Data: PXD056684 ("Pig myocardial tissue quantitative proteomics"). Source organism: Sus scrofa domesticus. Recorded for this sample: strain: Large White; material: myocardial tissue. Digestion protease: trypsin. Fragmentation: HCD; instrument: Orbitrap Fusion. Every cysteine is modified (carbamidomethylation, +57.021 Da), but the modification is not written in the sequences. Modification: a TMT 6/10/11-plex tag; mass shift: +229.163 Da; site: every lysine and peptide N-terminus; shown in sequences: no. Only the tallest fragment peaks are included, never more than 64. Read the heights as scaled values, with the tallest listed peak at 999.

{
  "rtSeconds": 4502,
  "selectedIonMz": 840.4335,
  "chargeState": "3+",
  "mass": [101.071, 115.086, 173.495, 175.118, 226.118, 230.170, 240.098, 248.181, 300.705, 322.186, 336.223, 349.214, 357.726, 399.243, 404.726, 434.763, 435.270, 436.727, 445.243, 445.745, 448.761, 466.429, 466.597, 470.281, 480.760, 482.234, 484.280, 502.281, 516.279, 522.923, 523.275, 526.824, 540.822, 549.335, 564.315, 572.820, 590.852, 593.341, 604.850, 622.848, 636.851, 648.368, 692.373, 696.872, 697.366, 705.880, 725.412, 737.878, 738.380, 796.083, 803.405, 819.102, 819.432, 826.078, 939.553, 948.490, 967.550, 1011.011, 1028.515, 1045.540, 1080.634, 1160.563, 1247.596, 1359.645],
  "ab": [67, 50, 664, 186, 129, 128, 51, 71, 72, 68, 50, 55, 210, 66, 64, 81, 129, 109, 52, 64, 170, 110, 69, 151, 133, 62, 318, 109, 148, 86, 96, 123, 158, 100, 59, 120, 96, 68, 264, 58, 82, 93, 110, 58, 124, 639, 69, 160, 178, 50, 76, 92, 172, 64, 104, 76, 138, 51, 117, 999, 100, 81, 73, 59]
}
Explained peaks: imm Q 101.071, y(1) 175.118, whole tag 230.170, y(2) 322.186, y(3) 435.270, b(5)-17(2+) 436.727, b(5)(2+) 445.243, b(6)(2+) 480.760, int(PQQQ) 482.234, b(7)(2+) 516.279, y(8)(2+) 523.275, y(4) 564.315, b(8)(2+) 572.820, b(9)(2+) 636.851, y(5) 692.373, b(4)-17 725.412, b(11)(2+) 737.878, b(11)(2+) isotope 738.380, y(6)-17 803.405, precursor-64(3+) 819.102, precursor-64(3+) isotope 819.432, y(7) 948.490, b(7)-64 967.550, y(8)-17 1028.515, y(8) 1045.540, b(8)-64 1080.634, y(9) 1160.563, y(10) 1247.596
Candidate sequences:
* IRENM[+15.9949]AALQSDPQQQELFR: 99%
Elemental formula: C104[13C]4H176N31[15N]O35S
Monoisotopic mass: 2518.2801 Da
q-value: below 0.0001
Source protein: Very long-chain specific acyl-CoA dehydrogenase, mitochondrial (ACADVL, A0A0B8RTA8)
Location: 611-629
Order not fixed by the main ion series: I1-M5